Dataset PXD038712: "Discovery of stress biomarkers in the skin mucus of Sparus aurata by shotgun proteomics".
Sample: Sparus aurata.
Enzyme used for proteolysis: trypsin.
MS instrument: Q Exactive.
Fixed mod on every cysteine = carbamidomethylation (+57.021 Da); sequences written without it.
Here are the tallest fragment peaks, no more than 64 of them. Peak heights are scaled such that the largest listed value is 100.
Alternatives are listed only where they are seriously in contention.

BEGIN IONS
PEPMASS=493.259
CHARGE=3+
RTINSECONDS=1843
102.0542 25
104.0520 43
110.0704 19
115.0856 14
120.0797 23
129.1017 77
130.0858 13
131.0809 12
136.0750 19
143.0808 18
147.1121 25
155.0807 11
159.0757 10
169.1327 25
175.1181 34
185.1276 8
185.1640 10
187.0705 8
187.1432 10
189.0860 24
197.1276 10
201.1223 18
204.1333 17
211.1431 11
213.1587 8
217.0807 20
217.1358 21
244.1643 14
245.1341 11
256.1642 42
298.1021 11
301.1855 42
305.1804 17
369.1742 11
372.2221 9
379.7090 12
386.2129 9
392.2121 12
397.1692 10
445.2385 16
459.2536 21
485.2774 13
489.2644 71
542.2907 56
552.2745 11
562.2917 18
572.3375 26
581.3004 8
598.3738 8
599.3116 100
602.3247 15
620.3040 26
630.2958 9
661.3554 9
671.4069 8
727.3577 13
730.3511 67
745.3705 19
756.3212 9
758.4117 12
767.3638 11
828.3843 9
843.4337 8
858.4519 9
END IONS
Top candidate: LKSEGETIMPSTGK
P(correct): 99%
Other contenders: none found
Mods: none; Molecular formula: C62H108N16O23S; Monoisotopic mass: 1476.7494 Da; Explained intensity: 29%; Protein match: Coatomer subunit delta (ARCN1, A0A671UKN7); Protein positions: 254-267; Precursor neutral mass: 1476.755 Da
What each peak is: y1 +K at 147.1121, y2 +G at 204.1333, y3 +T at 305.1804, y4 +S at 392.2121, y5 +P at 489.2644, y5 2+ at 245.1341, y6 +M at 620.3040, b7 at 745.3705, b8 +I at 858.4519, y1-H2O at 129.1017, y1-NH3 at 130.0858, b7-H2O at 727.3577, imm. E at 102.0542, imm. M at 104.0520